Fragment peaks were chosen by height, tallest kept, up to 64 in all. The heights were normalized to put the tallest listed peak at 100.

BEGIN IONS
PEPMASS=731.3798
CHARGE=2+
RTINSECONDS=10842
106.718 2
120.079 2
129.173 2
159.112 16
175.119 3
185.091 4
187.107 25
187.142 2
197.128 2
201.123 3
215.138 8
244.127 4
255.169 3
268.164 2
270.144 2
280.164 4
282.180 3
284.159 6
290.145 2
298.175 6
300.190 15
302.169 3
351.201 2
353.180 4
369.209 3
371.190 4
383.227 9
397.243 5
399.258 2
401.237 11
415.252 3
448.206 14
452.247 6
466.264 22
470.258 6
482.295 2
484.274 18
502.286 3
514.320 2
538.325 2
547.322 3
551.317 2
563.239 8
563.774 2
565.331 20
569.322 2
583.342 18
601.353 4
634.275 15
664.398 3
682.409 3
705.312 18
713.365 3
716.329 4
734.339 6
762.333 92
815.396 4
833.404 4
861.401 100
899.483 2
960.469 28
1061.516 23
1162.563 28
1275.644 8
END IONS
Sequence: SVITTVVGAADSAS[Formyl]R, probability 0.80; SVITTVVGAADS[Formyl]ASR, probability 0.05
Observed mass: 1460.745 Da
Interpreted peaks, taking the likeliest candidate: 159.112 = a2 | 175.119 = y1 | 187.107 = b2 | 187.142 = internal IT-CO | 197.128 = internal IT-H2O | 201.123 = internal TV | 215.138 = internal IT | 282.180 = b3-H2O | 284.159 = internal TTV-H2O | 290.145 = y2 | 300.190 = b3 | 302.169 = internal TTV | 383.227 = b4-H2O | 401.237 = b4 | 415.252 = internal VITT | 484.274 = b5-H2O | 502.286 = b5 | 563.239 = y5 | 583.342 = b6-H2O | 601.353 = b6 | 634.275 = y6 | 682.409 = b7-H2O | 705.312 = y7 | 762.333 = y8 | 861.401 = y9 | 960.469 = y10 | 1061.516 = y11 | 1162.563 = y12 | 1275.644 = y13

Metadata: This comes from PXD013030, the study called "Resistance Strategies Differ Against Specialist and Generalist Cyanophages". Experimental condition: organism: Synechococcus; treatment: cyanophage infection. Digestion was done with trypsin. How were the spectra acquired? On Q Exactive, using HCD.